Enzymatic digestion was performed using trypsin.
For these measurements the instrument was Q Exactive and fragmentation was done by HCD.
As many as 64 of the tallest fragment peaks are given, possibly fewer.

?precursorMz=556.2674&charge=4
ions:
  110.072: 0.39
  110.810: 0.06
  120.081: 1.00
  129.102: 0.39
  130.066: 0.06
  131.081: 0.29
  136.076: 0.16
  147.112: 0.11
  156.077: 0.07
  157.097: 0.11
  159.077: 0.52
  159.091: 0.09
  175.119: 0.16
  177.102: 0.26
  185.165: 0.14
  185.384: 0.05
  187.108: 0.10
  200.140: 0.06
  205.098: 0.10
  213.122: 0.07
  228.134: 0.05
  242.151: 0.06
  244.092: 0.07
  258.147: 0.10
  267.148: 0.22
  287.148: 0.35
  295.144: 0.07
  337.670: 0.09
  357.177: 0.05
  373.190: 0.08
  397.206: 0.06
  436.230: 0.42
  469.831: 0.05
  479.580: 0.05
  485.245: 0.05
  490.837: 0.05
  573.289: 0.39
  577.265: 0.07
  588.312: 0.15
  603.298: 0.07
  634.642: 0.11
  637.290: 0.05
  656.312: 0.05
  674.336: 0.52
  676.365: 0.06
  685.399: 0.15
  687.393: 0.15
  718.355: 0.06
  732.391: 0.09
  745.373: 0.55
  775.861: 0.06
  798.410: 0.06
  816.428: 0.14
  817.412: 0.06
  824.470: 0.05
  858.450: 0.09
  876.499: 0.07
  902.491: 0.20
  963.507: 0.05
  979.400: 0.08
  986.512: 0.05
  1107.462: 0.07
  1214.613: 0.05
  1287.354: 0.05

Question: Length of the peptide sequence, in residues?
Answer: 20 amino acid residues.

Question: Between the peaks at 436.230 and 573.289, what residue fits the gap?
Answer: Here the gap is 137.059, a match for histidine (H) with its residue mass of 137.059.

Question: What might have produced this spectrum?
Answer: TGVGFFDHM(+15.99)LDQIATHGGFR, 0.99

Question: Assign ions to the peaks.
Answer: 120.081 = immonium F | 745.373 = y7 | 159.077 = b2 | 674.336 = y6 | 436.230 = y4 | 129.102 = int(GV-CO) | 573.289 = y5 | 110.072 = immonium H | 287.148 = y5^2 | 131.081 = a2 | 177.102 = int(GF-CO) | 267.148 = int(FF-CO) | 175.119 = y1 | 157.097 = int(GV) | 205.098 = int(GF) | 258.147 = b3 | 858.450 = y8 | 337.670 = y6^2 | 373.190 = y7^2 | 295.144 = int(FF) | 244.092 = int(DQ) | 242.151 = int(QI) | 485.245 = y9-NH3^2 | 357.177 = int(LDQ) | 986.512 = y9

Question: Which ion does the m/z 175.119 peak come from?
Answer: The m/z 175.119 peak is y1, meaning the last residue (R), charge 1+.

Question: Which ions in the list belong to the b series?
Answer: b2 and b3.